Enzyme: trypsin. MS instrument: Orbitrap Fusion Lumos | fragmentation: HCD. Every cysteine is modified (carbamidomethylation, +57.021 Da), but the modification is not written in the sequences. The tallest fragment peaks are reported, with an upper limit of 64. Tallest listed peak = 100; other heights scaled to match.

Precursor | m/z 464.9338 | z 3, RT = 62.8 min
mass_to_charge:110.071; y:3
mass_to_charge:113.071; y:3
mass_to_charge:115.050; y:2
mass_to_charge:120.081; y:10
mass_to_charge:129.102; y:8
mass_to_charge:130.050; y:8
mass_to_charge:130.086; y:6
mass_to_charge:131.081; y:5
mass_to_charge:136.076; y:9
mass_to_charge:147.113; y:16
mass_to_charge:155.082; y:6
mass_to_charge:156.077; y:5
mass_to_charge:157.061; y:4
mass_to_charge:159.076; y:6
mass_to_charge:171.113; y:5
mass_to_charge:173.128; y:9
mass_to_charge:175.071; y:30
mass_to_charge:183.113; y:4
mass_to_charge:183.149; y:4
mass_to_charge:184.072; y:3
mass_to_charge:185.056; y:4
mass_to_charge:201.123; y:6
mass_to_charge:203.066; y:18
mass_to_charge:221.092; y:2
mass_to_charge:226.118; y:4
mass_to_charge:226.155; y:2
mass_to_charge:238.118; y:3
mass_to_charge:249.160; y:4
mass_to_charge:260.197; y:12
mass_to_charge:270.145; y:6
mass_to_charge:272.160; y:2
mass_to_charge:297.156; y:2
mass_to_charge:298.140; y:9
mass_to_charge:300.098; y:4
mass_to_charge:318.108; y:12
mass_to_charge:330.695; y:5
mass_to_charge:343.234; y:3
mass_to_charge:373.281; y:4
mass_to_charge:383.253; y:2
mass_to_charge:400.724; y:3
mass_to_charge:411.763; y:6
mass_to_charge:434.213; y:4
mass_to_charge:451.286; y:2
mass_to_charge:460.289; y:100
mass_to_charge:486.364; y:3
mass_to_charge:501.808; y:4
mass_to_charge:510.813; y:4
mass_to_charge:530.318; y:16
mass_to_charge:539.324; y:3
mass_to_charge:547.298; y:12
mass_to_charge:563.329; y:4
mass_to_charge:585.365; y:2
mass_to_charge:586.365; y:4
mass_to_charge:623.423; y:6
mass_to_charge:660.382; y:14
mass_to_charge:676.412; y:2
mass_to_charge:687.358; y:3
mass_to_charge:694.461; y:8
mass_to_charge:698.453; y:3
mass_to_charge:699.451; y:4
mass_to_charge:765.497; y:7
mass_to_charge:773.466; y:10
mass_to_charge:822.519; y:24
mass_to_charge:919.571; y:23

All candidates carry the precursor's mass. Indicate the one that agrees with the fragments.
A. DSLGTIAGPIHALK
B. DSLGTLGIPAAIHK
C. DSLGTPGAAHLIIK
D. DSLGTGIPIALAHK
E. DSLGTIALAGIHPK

Best fit: C
Matched b and y ions by option: 7 for A, 6 for B, 15 for C, 6 for D and 6 for E.

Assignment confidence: 99%
Assignments:
- 147.113: y1+ +K
- 260.197: y2+ +I
- 373.281: y3+ +I
- 486.364: y4+ +L
- 623.423: y5+ +H
- 694.461: y6+ +A
- 765.497: y7+ +A
- 383.253: y7++
- 822.519: y8+ +G
- 411.763: y8++
- 919.571: y9+ +P
- 460.289: y9++
- 510.813: y10++ +T
- 539.324: y11++ +G
- 203.066: b2+ +DS
- 129.102: y1-H2O+
- 130.086: y1-NH3+
- 501.808: y10-H2O++
- 530.318: y11-H2O++
- 185.056: b2-H2O+
- 298.140: b3-H2O+
- 175.071: a2+
- 131.081: GT-CO internal
- 155.082: PG internal
- 159.076: GT internal
- 171.113: LG internal
- 173.128: SL-CO internal
- 183.113: SL-H2O internal
- 201.123: SL internal
- 226.118: PGA internal
- 272.160: LGT internal
- 297.156: PGAA internal
- 434.213: PGAAH internal
- 547.298: PGAAHL internal
- 110.071: immonium H